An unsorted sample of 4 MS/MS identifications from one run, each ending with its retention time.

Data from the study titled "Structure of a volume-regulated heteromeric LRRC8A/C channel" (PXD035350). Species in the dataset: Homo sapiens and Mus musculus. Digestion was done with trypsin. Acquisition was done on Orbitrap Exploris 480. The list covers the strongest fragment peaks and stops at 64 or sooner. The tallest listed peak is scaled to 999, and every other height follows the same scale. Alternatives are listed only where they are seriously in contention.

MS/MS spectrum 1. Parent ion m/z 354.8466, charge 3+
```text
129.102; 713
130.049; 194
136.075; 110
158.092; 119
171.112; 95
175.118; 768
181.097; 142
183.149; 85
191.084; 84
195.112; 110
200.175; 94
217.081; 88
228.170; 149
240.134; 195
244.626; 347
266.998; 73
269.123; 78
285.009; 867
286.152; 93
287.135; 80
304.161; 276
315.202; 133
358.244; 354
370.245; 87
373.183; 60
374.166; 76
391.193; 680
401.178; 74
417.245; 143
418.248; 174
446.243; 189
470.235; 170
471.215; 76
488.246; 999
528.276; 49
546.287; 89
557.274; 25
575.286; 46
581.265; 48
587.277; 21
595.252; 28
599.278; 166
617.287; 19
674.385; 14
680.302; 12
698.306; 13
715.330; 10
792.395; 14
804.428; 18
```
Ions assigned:
175.118,y1 +R
304.161,y2 +E
391.193,y3 +S
488.246,y4 +P
244.626,y4²⁺
617.287,y5 +E
228.170,b2 +KV
315.202,b3 +S
446.243,b4 +M
575.286,b5 +E
158.092,y1-NH3
286.152,y2-H2O
287.135,y2-NH3
373.183,y3-H2O
374.166,y3-NH3
470.235,y4-H2O
471.215,y4-NH3
599.278,y5-H2O
557.274,b5-H2O
200.175,a2
418.248,a4
217.081,internal SE
Match: KVSMEPSER
P(correct): 0.99
Could also be: nothing close
Recorded at 25.2 min

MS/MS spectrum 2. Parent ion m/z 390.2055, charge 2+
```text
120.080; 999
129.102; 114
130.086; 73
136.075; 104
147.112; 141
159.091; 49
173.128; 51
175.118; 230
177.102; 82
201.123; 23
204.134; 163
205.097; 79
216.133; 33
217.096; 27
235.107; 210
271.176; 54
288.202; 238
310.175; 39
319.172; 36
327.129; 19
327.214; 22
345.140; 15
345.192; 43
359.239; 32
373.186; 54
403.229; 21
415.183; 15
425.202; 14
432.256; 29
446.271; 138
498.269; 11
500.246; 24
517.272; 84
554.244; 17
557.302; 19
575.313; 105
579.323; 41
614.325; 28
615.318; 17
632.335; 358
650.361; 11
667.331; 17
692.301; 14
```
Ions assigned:
175.118,y1 +R
288.202,y2 +L
359.239,y3 +A
446.271,y4 +S
575.313,y5 +E
632.335,y6 +G
205.097,b2 +FG
271.176,y2-NH3
557.302,y5-H2O
614.325,y6-H2O
177.102,a2
345.140,internal GESA
120.080,immonium F
Match: FGESALR
P(correct): 0.99
Could also be: nothing close
Recorded at 41.8 min

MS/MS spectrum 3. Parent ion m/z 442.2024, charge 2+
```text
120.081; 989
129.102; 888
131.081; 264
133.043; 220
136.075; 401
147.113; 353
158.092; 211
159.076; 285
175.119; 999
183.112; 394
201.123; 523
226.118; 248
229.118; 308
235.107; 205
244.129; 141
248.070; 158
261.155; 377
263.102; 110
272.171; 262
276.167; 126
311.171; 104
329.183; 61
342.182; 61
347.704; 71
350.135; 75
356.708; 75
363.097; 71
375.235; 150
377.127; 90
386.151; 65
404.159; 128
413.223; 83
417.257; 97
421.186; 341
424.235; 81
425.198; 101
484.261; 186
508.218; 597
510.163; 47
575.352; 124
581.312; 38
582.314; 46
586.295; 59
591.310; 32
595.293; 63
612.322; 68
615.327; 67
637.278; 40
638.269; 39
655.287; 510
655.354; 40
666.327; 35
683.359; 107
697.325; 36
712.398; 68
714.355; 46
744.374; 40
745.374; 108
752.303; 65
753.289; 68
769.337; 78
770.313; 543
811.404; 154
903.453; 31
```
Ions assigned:
147.113,y1 +K
261.155,y2 +N
421.186,y3 +C[Carbamidomethyl]
508.218,y4 +S
655.287,y5 +F
770.313,y6 +D
229.118,b2 +LD
129.102,y1-H2O
244.129,y2-NH3
404.159,y3-NH3
637.278,y5-H2O
752.303,y6-H2O
753.289,y6-NH3
201.123,a2
235.107,internal FS
248.070,internal SC[Carbamidomethyl]
263.102,internal DF
350.135,internal DFS
510.163,internal DFSC[Carbamidomethyl]
120.081,immonium F
133.043,immonium C(cam)
Match: LDFSC[Carbamidomethyl]NK
P(correct): 0.99
Could also be: nothing close
Recorded at 39.9 min

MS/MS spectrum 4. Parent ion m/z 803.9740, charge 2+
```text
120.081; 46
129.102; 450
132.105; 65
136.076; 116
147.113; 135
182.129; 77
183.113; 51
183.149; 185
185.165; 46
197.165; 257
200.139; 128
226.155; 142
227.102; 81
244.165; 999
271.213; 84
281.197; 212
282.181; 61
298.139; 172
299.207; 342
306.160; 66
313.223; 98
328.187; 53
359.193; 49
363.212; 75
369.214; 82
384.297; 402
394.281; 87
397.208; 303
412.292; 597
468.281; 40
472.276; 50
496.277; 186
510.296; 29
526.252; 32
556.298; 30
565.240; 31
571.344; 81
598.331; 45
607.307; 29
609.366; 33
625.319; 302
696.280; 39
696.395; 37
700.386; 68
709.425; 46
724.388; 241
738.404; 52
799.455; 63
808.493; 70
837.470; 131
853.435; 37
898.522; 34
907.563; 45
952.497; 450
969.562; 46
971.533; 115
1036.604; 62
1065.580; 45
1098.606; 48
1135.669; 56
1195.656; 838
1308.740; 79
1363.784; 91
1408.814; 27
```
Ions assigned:
147.113,y1 +K
244.165,y2 +P
359.193,y3 +D
472.276,y4 +L
571.344,y5 +V
700.386,y6 +E
799.455,y7 +V
898.522,y8 +V
969.562,y9 +A
1098.606,y10 +E
1195.656,y11 +P
598.331,y11²⁺
1308.740,y12 +I
200.139,b2 +KA
299.207,b3 +V
412.292,b4 +I
709.425,b7 +PEA
808.493,b8 +V
907.563,b9 +V
1036.604,b10 +E
1135.669,b11 +V
1363.784,b13 +LD
129.102,y1-H2O
226.155,y2-H2O
182.129,b2-H2O
183.113,b2-NH3
281.197,b3-H2O
282.181,b3-NH3
394.281,b4-H2O
510.296,b10-NH3²⁺
271.213,a3
384.297,a4
227.102,internal PE
298.139,internal PEA
328.187,internal VVE
397.208,internal PEAV
496.277,internal PEAVV
625.319,internal PEAVVE
Match: KAVIPEAVVEVLDPK
P(correct): 0.99
Could also be: nothing close
Recorded at 95.5 min